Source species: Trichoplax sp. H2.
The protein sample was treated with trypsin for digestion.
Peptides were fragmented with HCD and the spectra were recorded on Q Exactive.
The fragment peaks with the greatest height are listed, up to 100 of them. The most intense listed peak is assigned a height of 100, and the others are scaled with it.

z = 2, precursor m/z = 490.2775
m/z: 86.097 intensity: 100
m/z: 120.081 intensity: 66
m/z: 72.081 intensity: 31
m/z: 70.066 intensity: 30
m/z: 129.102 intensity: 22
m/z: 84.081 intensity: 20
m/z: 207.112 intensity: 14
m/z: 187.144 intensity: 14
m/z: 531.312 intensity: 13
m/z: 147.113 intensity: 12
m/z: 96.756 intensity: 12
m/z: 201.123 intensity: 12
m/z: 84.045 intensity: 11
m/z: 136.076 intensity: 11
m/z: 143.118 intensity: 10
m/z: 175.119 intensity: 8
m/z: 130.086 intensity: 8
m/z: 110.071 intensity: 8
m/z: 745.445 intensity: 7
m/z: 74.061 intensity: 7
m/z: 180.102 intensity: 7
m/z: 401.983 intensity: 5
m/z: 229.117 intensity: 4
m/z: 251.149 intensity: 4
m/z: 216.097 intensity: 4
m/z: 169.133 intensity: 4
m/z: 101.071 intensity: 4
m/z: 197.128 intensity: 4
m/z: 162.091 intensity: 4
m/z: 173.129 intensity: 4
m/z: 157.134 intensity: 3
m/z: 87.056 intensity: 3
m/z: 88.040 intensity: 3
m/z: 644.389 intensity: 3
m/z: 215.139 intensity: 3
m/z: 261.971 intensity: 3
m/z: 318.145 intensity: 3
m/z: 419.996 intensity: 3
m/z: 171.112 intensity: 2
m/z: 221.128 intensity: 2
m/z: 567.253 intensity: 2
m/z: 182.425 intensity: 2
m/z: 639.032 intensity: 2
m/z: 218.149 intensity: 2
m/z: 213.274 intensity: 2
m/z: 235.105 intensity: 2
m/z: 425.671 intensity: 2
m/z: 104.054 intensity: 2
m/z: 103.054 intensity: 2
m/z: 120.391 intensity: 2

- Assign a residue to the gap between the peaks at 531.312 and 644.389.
  The spacing comes out at 113.077. That corresponds to leucine or isoleucine (L/I), residue mass 113.084.

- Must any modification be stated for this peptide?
  No, nothing to report.

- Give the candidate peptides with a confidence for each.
  FSTIIEAAK
Confidence in the match: 98%

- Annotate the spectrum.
  immonium L/I (86.10); immonium F (120.08); y1-H2O (129.10); immonium K-NH3 (84.08); a2 (207.11); internal-TI-CO (187.14); y5 (531.31); y1 (147.11); y2-NH3 (201.12); immonium E-H2O (84.05); y1-NH3 (130.09); y7 (745.45); immonium T (74.06); internal-TI-H2O (197.13); y6 (644.39); internal-TI (215.14); b3-H2O (318.15); y2 (218.15); b2 (235.11)

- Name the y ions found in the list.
  y1, y2, y5, y6 and y7.

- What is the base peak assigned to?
  The m/z 86.097 peak is immonium L/I, meaning the immonium ion of leucine or isoleucine.

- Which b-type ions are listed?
  b2.